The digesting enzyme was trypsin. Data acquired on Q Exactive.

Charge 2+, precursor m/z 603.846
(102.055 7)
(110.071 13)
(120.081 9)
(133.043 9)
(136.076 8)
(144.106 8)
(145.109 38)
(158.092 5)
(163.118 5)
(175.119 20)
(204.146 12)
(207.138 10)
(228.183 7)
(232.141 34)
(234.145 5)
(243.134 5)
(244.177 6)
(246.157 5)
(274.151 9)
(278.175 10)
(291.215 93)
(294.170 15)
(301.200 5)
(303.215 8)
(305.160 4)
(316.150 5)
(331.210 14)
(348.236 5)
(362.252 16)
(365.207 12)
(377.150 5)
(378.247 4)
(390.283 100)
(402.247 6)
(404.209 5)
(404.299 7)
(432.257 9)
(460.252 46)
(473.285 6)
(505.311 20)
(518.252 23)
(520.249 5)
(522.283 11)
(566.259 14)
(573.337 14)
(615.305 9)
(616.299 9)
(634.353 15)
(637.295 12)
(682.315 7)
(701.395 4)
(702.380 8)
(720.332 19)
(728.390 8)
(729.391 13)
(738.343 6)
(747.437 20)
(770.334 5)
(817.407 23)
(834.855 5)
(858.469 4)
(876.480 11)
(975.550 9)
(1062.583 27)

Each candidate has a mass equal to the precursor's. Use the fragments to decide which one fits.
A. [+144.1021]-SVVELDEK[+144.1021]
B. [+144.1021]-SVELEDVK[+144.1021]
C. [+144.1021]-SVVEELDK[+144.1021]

B. For the b and y ions, the match counts are 5 for A, 13 for B and 5 for C.

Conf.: firm
What each peak is:
E immonium 102.055
intact tag 145.109
a(1) 204.146
b(1) 232.141
EL internal 243.134
y(1) 291.215
a(2) 303.215
b(2) 331.210
y(2) 390.283
a(3) 432.257
b(3) 460.252
y(3) 505.311
b(4) 573.337
y(4) 634.353
b(5) 702.380
y(5) 747.437
b(6) 817.407
y(6)-H2O 858.469
y(6) 876.480
y(7) 975.550